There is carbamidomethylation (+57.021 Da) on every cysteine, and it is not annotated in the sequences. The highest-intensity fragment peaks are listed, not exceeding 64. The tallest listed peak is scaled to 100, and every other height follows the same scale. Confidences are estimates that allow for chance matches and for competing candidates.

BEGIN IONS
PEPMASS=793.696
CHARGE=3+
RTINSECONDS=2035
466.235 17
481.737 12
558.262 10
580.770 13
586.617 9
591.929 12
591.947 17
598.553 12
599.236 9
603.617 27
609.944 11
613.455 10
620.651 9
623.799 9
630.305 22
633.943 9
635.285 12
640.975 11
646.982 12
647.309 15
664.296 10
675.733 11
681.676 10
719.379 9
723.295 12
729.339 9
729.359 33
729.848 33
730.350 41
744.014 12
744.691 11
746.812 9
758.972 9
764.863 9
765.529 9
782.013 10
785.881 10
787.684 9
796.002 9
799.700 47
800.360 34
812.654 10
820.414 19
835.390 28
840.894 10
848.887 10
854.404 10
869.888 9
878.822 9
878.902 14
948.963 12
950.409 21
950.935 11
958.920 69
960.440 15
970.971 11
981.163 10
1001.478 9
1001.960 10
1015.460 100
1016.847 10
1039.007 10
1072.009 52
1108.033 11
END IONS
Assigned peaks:
ion	m/z
b4	466.235
b11++	630.305
b13++ +PT	729.359
b15++ +PD	835.390
b16++ +S	878.902
b17++ +C	958.920
b18++ +I	1015.460
b19++ +I	1072.009
b16-H2O++	869.888
b17-NH3++	950.409
p-H2O+++	787.684
Call: IQHSITAQDHQPTPDSCIISM
Conf.: 0.80
Runners-up: none
Precursor neutral mass: 2378.066 Da

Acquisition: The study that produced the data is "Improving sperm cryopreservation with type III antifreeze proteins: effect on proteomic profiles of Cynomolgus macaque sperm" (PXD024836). Experimental condition: organism: Macaca fascicularis; material: sperm. Proteins were cut into peptides with trypsin. Measured on timsTOF Pro.